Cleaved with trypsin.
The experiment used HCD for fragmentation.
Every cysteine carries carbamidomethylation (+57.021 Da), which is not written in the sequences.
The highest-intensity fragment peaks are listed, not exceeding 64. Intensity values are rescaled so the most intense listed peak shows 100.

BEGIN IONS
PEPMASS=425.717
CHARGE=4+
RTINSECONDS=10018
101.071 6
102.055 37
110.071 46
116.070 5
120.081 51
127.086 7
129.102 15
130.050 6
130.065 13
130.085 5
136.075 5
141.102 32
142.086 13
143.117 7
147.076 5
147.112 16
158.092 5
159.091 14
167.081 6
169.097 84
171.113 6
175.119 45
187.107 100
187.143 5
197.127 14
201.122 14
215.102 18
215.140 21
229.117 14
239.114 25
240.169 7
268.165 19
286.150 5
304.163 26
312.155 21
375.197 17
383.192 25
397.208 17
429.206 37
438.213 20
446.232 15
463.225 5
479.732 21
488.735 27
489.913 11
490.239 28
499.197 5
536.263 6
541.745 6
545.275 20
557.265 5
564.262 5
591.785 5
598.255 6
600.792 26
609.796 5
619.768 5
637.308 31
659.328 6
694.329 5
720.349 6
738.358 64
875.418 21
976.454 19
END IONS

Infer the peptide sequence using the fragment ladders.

Precursor m/z 425.717 at 4+ works out to 1698.839 Da neutral mass.

y ions, from the C-terminus, starting at water plus a proton (19.018):
y1 175.119: +156.101 = R
y2 304.163: +129.044 = E
y3 490.239: +186.076 = W
y4 637.308: +147.069 = F
y5 738.358: +101.050 = T
y6 875.418: +137.060 = H
y7 976.454: +101.036 = T
From the last y ion to the whole peptide (MH+): 723.39 = a gap of unknown composition

Start at 1.007 (a proton) and follow the b series from the N-terminus:
b2 215.102: +214.095 = tentatively D + V, order unknown
b3 312.155: +97.053 = P
b4 383.192: +71.037 = A

Across the two ladders, b 383.192 to the complement of y 976.454: 341.21 = a gap of unknown composition

What the steps support is <gap 214.095>PA<gap 341.21>THTFWER; they leave the rest open.

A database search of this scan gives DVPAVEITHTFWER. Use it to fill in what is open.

Gap 214.095 -> DV (214.095)
Gap 341.21 -> VEI (341.195)
Its calculated mass is 1698.837 Da, and the precursor gives 1698.839.

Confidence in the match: 99%
Matched peaks:
102.055  imm E
110.071  imm H
120.081  imm F
141.102  int PA-CO
143.117  int AV-CO
158.092  y1-NH3
159.091  imm W
169.097  int PA
171.113  int AV
175.119  y1
187.107  a2
187.143  int IT-CO
197.127  int VP
201.122  int VE-CO
215.102  b2
215.140  int IT
229.117  int VE
239.114  int TH
268.165  int VPA
286.150  y2-H2O
304.163  y2
312.155  b3
383.192  b4
397.208  int PAVE
429.206  y6-H2O^2+
438.213  y6^2+
479.732  y7-H2O^2+
488.735  y7^2+
490.239  y3
536.263  y8-H2O^2+
545.275  y8^2+
600.792  y9-H2O^2+
609.796  y9^2+
637.308  y4
659.328  y10^2+
720.349  y5-H2O
738.358  y5
875.418  y6
976.454  y7